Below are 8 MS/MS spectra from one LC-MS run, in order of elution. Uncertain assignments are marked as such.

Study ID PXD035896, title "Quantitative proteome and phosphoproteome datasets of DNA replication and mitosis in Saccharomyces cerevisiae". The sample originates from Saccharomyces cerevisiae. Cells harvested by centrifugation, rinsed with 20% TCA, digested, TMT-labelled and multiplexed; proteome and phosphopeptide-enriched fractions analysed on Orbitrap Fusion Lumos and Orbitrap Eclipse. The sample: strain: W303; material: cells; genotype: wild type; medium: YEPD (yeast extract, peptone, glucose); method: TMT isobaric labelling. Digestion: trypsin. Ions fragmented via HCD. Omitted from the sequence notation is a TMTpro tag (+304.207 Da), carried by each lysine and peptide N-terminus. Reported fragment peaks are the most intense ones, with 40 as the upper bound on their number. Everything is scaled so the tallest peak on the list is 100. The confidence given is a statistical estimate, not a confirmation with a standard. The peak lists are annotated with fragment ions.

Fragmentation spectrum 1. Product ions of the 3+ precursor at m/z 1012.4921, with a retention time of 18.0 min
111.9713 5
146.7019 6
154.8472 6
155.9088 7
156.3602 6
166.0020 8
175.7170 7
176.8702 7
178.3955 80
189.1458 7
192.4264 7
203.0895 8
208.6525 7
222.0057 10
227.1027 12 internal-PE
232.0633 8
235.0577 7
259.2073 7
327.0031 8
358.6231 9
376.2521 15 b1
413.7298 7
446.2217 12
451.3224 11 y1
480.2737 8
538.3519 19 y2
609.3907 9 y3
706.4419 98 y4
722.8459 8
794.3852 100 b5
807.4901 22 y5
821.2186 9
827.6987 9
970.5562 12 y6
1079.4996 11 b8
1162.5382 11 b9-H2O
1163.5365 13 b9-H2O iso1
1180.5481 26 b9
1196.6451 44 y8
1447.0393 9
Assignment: ASSEDPMGTPSSNGNTPEYTPASK at M+2 (uncertain); alternatively ASSEDPMGTPSSN[Deamidated]GNTPEYTPASK at M+1 (outside chance)
A deamidated peptide is hard to tell from a heavier isotope of the unmodified one.
Observed mass: 3034.454 Da (M+2 peak)

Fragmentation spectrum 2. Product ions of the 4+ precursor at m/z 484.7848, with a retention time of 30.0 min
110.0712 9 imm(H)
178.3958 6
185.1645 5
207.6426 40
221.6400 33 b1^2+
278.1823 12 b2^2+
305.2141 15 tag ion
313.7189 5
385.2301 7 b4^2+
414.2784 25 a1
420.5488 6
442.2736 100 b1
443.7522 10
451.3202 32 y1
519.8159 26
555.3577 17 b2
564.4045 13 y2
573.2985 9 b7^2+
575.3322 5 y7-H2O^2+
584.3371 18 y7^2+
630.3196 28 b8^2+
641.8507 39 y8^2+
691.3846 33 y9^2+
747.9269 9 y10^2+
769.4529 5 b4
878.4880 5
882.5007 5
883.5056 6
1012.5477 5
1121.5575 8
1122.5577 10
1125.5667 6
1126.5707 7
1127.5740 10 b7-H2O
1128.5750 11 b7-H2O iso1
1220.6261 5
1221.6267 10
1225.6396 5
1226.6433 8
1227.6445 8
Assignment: HLVDEPQNLIK with a sodium ion in place of a proton (+21.982 Da) (unlocalised) (probable)
Observed mass: 1935.110 Da

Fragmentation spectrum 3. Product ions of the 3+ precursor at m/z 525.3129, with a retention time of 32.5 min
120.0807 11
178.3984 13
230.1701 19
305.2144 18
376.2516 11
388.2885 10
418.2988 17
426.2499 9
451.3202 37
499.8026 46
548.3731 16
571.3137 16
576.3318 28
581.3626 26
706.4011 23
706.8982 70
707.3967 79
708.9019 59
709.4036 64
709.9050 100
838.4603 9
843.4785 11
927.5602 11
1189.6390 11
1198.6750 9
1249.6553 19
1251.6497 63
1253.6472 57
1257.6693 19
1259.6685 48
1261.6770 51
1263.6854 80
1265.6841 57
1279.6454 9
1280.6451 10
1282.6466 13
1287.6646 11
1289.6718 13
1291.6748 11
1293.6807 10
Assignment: none found
Observed mass: 1572.917 Da

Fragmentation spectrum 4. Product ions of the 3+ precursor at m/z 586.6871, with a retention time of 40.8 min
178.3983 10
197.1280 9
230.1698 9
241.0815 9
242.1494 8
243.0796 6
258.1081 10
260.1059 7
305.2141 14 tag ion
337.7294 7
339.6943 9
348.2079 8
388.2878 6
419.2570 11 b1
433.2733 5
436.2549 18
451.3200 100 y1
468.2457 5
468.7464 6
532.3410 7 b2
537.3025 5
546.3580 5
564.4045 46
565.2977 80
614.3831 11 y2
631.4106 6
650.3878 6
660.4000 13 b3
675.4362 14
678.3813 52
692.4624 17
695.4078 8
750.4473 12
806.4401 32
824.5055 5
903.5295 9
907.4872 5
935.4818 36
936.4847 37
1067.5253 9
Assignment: NLQLELQYK at M+1 (secure)
Mods: only the fixed ones | Observed mass: 1757.039 Da (M+1 peak) | Order not fixed by the main ion series: L4-Q7

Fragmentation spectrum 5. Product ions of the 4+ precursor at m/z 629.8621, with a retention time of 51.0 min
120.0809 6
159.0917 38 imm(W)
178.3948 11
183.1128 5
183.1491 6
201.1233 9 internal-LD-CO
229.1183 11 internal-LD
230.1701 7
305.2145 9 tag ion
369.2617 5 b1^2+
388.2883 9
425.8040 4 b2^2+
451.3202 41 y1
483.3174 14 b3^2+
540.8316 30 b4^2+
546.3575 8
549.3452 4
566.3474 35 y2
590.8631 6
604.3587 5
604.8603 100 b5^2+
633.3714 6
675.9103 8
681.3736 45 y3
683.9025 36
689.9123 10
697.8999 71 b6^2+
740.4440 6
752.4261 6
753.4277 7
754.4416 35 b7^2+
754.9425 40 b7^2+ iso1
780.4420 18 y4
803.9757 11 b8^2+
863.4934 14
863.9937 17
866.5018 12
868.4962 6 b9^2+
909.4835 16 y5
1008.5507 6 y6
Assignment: KLDDQWLVEVDDK at M+1 (secure)
Mods: only the fixed ones | Observed mass: 2515.419 Da (M+1 peak) | Order not fixed by the main ion series: none

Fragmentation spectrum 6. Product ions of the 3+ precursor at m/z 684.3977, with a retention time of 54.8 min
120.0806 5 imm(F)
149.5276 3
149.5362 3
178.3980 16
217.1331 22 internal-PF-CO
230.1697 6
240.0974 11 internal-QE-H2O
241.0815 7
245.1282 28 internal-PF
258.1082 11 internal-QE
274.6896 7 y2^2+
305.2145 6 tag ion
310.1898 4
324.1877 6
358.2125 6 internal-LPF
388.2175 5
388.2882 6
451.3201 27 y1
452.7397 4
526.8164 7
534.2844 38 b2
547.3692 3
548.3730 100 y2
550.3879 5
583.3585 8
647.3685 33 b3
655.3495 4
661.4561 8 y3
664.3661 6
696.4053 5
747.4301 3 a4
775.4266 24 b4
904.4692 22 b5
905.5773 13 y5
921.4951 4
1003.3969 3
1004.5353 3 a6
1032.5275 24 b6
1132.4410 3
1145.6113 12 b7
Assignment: NDLQEQLPFIPK at M+1 (secure)
Mods: only the fixed ones | Observed mass: 2050.171 Da (M+1 peak) | Order not fixed by the main ion series: N1-D2, P8-F9

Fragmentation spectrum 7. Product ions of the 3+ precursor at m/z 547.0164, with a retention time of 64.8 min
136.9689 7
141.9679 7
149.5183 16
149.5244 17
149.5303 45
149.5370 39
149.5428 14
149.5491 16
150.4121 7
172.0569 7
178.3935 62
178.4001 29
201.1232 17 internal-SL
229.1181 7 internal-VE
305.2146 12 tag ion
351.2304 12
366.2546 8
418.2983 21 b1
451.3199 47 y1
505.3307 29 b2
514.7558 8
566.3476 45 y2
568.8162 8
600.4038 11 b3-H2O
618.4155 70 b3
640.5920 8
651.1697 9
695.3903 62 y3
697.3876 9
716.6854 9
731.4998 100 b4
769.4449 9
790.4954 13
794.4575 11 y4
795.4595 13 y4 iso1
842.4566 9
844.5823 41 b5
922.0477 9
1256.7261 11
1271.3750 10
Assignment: LSLLLVEDK at M+1 (secure)
Mods: only the fixed ones | Observed mass: 1638.027 Da (M+1 peak) | Order not fixed by the main ion series: none

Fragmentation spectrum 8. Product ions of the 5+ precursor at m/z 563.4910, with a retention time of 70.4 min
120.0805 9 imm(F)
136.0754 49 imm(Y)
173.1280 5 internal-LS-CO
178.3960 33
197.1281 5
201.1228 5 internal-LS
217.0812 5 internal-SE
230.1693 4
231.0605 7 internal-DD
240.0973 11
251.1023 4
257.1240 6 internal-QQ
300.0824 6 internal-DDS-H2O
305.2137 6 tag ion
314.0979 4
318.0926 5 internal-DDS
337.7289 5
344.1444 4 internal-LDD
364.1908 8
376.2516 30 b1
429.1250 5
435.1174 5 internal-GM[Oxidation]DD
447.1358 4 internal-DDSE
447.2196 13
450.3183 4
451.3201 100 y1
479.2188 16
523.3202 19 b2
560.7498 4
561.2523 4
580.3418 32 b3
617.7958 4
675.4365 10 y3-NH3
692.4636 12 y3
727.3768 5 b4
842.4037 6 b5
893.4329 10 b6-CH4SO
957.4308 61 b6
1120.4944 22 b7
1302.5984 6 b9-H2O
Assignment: AFGM[Oxidation]DDYLSLLDDSEQQIK at M+1 (secure)
Mods: oxidation on M4 | Observed mass: 2812.419 Da (M+1 peak) | Order not fixed by the main ion series: L8-Q16, Q17-I18